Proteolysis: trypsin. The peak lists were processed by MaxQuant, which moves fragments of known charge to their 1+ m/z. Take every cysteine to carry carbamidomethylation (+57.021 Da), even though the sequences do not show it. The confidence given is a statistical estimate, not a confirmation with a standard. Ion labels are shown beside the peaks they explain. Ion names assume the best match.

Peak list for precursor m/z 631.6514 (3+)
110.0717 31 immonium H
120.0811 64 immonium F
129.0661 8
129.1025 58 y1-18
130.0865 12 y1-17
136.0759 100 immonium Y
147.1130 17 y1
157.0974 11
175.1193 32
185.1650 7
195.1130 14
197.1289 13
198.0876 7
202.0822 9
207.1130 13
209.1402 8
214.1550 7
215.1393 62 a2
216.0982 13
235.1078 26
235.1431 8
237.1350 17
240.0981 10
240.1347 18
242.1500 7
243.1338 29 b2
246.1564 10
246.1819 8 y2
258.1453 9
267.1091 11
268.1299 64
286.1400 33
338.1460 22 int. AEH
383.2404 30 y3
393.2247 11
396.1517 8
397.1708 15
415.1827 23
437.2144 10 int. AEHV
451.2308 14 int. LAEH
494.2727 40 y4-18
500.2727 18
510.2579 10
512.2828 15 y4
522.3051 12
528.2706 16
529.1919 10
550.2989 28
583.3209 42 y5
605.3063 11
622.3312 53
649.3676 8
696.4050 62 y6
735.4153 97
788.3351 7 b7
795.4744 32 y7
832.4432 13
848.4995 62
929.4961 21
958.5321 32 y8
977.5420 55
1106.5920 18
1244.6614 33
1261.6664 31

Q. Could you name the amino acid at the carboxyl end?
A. Lysine (K)

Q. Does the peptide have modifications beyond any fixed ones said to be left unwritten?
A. The answer is no.

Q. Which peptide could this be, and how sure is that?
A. {"LEQSNTDFYVLAEHVK": 0.99}

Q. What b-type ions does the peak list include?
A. b2 and b7.

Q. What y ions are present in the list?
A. y1, y2, y3, y4, y5, y6, y7 and y8.